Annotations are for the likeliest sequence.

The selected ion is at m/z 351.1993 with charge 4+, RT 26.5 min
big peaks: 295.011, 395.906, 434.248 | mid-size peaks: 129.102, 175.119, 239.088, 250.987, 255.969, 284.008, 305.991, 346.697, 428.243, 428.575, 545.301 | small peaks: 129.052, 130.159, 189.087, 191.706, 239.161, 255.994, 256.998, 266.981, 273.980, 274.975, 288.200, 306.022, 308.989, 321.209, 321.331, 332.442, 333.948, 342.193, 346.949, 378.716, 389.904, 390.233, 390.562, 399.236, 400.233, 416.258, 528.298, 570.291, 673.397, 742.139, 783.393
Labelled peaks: 175.119 -> y1, 288.200 -> y2, 416.258 -> y3, 545.301 -> y4, 673.397 -> y5, 395.906 -> y9^3+, 434.248 -> y10^3+, 399.236 -> y3-17, 528.298 -> y8-17^2+, 189.087 -> a2, 346.697 -> precursor-18^4+, 346.949 -> precursor-18^4+ M+1
Ranking:
* TDLRKDKEQLR (high, 99%)
PTMs: none; Elemental formula: C58H104N20O20; Explained intensity: 42%; Source protein: Rho-related GTP-binding protein RhoF (RHOF, Q9HBH0); Residues: 133-143; Observed mass: 1400.768 Da

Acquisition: Species: Homo sapiens. Protease used: trypsin. Spectra were acquired by HCD fragmentation.